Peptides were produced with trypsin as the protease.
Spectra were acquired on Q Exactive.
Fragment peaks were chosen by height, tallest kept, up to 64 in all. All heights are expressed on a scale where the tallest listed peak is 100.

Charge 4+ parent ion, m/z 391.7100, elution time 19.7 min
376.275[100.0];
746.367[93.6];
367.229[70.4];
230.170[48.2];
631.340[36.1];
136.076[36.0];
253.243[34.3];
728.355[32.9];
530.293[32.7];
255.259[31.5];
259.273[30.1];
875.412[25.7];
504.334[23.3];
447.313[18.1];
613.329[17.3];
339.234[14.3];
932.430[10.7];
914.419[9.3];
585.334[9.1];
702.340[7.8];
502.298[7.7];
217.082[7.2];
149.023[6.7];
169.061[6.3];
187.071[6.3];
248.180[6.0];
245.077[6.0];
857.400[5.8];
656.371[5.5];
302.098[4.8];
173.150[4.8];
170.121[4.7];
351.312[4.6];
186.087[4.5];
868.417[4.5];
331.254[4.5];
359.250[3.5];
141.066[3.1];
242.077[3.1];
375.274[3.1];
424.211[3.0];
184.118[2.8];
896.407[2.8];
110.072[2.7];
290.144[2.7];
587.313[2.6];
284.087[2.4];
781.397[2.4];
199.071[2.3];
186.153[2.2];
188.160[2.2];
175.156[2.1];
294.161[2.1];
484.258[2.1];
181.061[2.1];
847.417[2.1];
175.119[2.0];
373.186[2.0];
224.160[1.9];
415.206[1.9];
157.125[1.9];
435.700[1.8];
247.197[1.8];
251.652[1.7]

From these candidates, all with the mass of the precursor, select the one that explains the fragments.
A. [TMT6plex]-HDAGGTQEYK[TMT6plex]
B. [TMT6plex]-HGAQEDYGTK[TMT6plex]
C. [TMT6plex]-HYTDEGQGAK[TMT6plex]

Chosen: C ([TMT6plex]-HYTDEGQGAK[TMT6plex]). How many b and y ions match? 3 for A, 3 for B and 11 for C.

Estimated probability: 0.99
Ion assignments:
110.072 Imm-H
136.076 Imm-Y
169.061 int EG-H2O
184.118 b1++
186.087 int GQ
187.071 int EG
199.071 int TD-H2O
217.082 int TD
224.160 y2++
230.170 cleaved tag
245.077 int DE
284.087 int DEG-H2O
302.098 int DEG
339.234 a1
359.250 y1-NH3
367.229 b1
376.275 y1
447.313 y2
502.298 a2
504.334 y3
530.293 b2
613.329 b3-H2O
631.340 b3
728.355 b4-H2O
746.367 b4
847.417 a5
857.400 b5-H2O
875.412 b5
914.419 b6-H2O
932.430 b6